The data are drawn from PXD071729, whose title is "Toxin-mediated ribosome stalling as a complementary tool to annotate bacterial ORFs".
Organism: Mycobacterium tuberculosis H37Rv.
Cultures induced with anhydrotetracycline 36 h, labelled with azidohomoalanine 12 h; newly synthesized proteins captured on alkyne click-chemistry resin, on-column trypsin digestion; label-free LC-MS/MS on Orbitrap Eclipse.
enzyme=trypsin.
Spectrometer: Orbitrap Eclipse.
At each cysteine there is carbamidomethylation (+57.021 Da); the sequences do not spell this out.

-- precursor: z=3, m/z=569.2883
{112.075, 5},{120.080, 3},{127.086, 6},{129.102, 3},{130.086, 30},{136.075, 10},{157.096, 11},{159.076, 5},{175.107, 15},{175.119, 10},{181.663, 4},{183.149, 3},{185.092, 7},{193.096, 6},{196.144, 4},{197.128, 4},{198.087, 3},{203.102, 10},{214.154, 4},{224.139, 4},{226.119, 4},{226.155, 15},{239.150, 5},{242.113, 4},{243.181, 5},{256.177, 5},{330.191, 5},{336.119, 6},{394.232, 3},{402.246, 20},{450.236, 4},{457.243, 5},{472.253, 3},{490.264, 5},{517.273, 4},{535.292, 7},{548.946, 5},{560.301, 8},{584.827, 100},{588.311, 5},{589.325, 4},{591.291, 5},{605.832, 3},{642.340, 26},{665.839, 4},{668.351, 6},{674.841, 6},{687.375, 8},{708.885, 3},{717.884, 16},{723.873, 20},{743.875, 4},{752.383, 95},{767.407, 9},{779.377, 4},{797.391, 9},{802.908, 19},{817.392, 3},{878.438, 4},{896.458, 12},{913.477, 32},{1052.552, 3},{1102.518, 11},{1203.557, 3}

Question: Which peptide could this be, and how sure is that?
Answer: TTGYDVRPEVADQVR (prob. 99%)

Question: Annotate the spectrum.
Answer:
mz,ion
175.119,y1
402.246,y3
517.273,y4
588.311,y5
687.375,y6
913.477,y8
457.243,y8^2
535.292,y9^2
584.827,y10^2
642.340,y11^2
723.873,y12^2
752.383,y13^2
802.908,y14^2
203.102,b2
256.177,y2-H2O
1052.552,y9-NH3
743.875,y13-NH3^2
185.092,b2-H2O
242.113,b3-H2O
175.107,a2
159.076,internal TG
336.119,internal GYD
136.075,imm(Y)

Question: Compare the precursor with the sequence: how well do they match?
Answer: The calculated m/z is 569.2883, so the error is 0.0 ppm.